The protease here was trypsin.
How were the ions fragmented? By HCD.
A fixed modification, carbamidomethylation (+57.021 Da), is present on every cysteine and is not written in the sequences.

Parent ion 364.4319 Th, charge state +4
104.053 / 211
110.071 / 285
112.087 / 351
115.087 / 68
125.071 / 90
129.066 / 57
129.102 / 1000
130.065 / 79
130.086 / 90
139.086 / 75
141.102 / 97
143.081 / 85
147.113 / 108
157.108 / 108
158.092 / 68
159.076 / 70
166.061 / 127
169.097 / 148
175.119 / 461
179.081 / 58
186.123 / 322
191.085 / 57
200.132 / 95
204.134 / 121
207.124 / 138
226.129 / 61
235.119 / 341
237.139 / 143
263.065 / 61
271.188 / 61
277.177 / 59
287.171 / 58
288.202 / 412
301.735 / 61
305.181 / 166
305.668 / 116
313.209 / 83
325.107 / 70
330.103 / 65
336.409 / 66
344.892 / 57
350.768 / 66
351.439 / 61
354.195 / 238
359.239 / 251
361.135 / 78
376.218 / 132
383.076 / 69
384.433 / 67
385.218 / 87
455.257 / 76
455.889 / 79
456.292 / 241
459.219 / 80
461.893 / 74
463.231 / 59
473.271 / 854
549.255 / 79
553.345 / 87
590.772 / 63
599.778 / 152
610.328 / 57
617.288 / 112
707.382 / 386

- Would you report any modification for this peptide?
  Yes. Modification list: deamidation on N6.

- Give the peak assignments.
  104.053 [imm. M]; 110.071 [imm. H]; 129.066 [b2]; 129.102 [y1-18]; 130.086 [y1-17]; 147.113 [y1]; 186.123 [y2-18]; 204.134 [y2]; 237.139 [y5^2]; 287.171 [y3-18]; 305.181 [y3]; 305.668 [y6^2]; 354.195 [y7^2]; 361.135 [internal TGN[+0.9840]S]; 376.218 [y4]; 455.257 [y5-18]; 461.893 [y14^3]; 463.231 [y9^2]; 473.271 [y5]; 549.255 [y11^2]; 590.772 [y12-18^2]; 599.778 [y12^2]; 610.328 [y6]; 617.288 [b7]; 707.382 [y7]

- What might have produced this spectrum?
  AGKTGN[+0.9840]SMPHPATGK (prob. 99%)

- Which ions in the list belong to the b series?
  b2 and b7.